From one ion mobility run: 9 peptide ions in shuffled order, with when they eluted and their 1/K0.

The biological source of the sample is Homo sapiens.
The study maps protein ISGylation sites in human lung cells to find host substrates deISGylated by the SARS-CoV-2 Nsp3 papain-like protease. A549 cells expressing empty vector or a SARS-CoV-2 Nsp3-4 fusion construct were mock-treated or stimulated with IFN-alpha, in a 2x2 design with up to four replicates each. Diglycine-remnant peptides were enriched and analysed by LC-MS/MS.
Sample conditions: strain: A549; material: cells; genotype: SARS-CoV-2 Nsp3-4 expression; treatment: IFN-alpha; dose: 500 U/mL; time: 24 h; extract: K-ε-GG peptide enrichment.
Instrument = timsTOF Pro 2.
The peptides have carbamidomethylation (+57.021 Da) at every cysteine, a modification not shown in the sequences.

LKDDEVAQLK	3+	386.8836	22.9	0.718
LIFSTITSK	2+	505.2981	35.3	0.814
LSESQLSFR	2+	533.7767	30.5	0.816
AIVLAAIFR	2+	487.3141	46.0	0.834
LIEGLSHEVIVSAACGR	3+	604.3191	35.2	0.863
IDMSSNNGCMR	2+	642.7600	22.2	0.871
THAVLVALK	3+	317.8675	26.9	0.714
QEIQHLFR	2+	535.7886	27.6	0.823
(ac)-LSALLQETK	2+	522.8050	29.3	0.832